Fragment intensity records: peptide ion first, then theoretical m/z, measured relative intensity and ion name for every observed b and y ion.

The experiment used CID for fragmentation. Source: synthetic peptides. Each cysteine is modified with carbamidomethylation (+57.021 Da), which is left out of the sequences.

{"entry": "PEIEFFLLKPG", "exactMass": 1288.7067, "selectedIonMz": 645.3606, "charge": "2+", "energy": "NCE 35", "x": [227.1026, 301.1870, 340.1867, 414.2711, 469.2293, 527.3552, 532.3130, 559.3182, 607.8446, 616.2977, 674.4236, 763.3661, 821.4920, 876.4502, 950.5346, 989.5342, 1063.6187, 1117.6292, 1192.6613], "rel_int": [6, 24, 5, 5, 7, 7, 1, 2, 3, 6, 7, 14, 8, 21, 8, 69, 13, 100, 1], "ann": ["b_2", "y_3", "b_3", "y_4", "b_4", "y_5", "y_9^2+", "b_9^2+", "b_10^2+", "b_5", "y_6", "b_6", "y_7", "b_7", "y_8", "b_8", "y_9", "b_9", "y_10"]}

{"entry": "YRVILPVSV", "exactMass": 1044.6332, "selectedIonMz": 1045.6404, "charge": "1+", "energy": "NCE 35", "x": [304.1867, 320.1717, 401.2395, 419.2401, 514.3235, 532.3242, 627.4076, 645.4083, 726.4760, 742.4610, 841.5294, 882.5771, 928.5615], "rel_int": [1, 21, 42, 18, 23, 35, 2, 100, 2, 9, 51, 14, 68], "ann": ["y_3", "b_2", "y_4", "b_3", "y_5", "b_4", "y_6", "b_5", "y_7", "b_6", "b_7", "y_8", "b_8"]}

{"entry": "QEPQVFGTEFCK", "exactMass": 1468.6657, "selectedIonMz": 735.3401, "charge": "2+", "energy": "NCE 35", "x": [258.1085, 307.1435, 355.1612, 371.1654, 454.2119, 483.2198, 494.2339, 558.2631, 582.2882, 583.2545, 606.7896, 671.3108, 684.3021, 729.3566, 741.3236, 786.3781, 887.4258, 888.3920, 987.4604, 1016.4683, 1115.5190, 1163.5367, 1212.5718, 1323.5674, 1341.6144], "rel_int": [7, 4, 1, 1, 6, 1, 1, 1, 5, 7, 100, 2, 6, 1, 18, 1, 2, 57, 12, 2, 1, 1, 57, 2, 1], "ann": ["b_2", "y_2", "b_3", "y_6^2+", "y_3", "b_4", "y_8^2+", "y_9^2+", "b_5", "y_4", "y_10^2+", "y_11^2+", "y_5", "b_6", "y_6", "b_7", "b_8", "y_7", "y_8", "b_9", "y_9", "b_10", "y_10", "b_11", "y_11"]}

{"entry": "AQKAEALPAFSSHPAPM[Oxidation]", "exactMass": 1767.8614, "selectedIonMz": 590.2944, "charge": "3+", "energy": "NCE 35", "x": [166.0532, 200.1030, 200.1212, 263.1060, 284.6310, 300.1610, 328.1471, 328.1979, 334.1431, 356.7030, 371.6631, 399.2350, 405.2294, 431.1959, 440.7480, 445.1973, 514.2822, 529.2422, 557.7982, 568.2548, 599.3148, 601.3142, 621.3028, 655.2868, 669.8437, 685.8241, 712.3988, 718.3701, 721.3427, 742.3188, 753.8886, 785.3901, 802.4150, 809.4516, 849.4194, 880.4887, 889.3873, 960.4244, 1027.5571, 1057.4772, 1201.6212, 1241.5983], "rel_int": [1, 1, 1, 19, 1, 1, 1, 1, 1, 4, 1, 1, 4, 4, 11, 6, 15, 69, 9, 3, 2, 1, 1, 9, 12, 1, 31, 1, 1, 14, 100, 2, 4, 1, 1, 4, 10, 2, 1, 3, 1, 1], "ann": ["y_1", "b_2", "b_4^2+", "y_2", "y_5^2+", "b_6^2+", "y_6^2+", "b_3", "y_3", "b_7^2+", "y_7^2+", "b_4", "b_8^2+", "y_4", "b_9^2+", "y_8^2+", "b_10^2+", "y_10^2+", "b_11^2+", "y_5", "b_6", "b_12^2+", "y_12^2+", "y_6", "b_13^2+", "y_13^2+", "b_7", "b_14^2+", "y_14^2+", "y_7", "b_15^2+", "y_15^2+", "b_16^2+", "b_8", "y_16^2+", "b_9", "y_8", "y_9", "b_10", "y_10", "b_12", "y_12"]}